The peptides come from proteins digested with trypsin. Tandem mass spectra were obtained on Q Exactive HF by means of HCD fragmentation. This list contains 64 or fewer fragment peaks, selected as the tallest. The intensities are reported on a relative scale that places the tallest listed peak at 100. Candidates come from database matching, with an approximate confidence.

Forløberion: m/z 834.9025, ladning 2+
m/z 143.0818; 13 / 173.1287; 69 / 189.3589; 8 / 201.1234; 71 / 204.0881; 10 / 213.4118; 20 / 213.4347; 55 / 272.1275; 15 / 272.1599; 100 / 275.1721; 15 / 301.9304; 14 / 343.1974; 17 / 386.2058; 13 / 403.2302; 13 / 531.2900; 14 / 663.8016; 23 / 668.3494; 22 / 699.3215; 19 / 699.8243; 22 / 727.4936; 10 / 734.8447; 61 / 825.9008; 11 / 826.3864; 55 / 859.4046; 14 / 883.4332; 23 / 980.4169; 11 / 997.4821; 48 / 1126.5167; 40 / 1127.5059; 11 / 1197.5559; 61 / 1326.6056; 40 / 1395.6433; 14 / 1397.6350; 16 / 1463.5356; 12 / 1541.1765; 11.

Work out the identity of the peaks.
- 275.1721: y2
- 403.2302: y3
- 531.2900: y4
- 668.3494: y5
- 883.4332: y7
- 997.4821: y8
- 1126.5167: y9
- 1197.5559: y10
- 1326.6056: y11
- 663.8016: y11++
- 1397.6350: y12
- 699.3215: y12++
- 734.8447: y13++
- 201.1234: b2
- 272.1599: b3
- 343.1974: b4
- 386.2058: y3-NH3
- 173.1287: a2
- 825.9008: precursor-H2O++
- 826.3864: precursor-NH3++
- 143.0818: int(AA)
- 699.8243: y12++ iso1

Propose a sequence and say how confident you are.
SLAAEAENSQHQQQK (99%)

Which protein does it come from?
Protein 4.1 (Epb41, P48193), residues 6 to 20.

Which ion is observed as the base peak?
The ion b3 accounts for m/z 272.1599: the first 3 residues (SLA), charge 1+.

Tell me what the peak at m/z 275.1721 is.
What appears at m/z 275.1721 is y2, namely the last 2 residues (QK), charge 1+.